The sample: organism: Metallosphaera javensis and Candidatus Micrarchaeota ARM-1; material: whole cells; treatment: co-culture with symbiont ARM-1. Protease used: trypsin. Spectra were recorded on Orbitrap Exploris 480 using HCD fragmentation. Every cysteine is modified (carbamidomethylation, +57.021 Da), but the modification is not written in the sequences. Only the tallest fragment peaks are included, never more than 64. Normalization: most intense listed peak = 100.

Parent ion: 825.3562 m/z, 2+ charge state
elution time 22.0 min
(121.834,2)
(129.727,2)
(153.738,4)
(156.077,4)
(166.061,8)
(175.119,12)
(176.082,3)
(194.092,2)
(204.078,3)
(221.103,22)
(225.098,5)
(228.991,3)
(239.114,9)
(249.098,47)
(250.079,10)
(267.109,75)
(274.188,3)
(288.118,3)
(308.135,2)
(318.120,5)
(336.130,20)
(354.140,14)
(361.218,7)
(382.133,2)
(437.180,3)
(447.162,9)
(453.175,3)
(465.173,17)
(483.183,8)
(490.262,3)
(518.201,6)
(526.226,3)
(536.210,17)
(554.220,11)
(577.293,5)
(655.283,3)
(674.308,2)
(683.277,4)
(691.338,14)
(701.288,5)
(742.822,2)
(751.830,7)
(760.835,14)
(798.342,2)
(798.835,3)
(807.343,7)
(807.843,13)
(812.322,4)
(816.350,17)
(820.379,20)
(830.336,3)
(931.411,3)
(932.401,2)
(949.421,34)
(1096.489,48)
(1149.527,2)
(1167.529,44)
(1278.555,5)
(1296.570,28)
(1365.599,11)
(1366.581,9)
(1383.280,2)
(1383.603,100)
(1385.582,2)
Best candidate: Q[Deamidated]HSEAFEENSESVR
Confidence in the match: 0.99
Next best: n/a
Mods: deamidation on Q1
Calculated mass: 1648.6965 Da
Share of listed intensity explained: 84%
Backbone bonds with an ion: 13 of 13
Marked peaks:
ion	m/z
y1+	175.119
internal HS	225.098
a2+	239.114
b2-H2O+	249.098
b2-NH3+	250.079
b2+	267.109
y2+	274.188
internal SEA	288.118
b3-H2O+	336.130
b3+	354.140
y3+	361.218
b4-H2O+	465.173
b4+	483.183
y4+	490.262
a5+	526.226
b5-H2O+	536.210
b5+	554.220
y5+	577.293
y6-NH3+	674.308
b6-H2O+	683.277
y6+	691.338
b6+	701.288
y13-H2O++	751.830
y13++	760.835
b7-H2O+	812.322
parent-H2O++	816.350
y7+	820.379
b7+	830.336
y8-H2O+	931.411
y8-NH3+	932.401
y8+	949.421
y9+	1096.489
y10+	1167.529
y11-H2O+	1278.555
y11+	1296.570
y12-H2O+	1365.599
y12-NH3+	1366.581
y12+	1383.603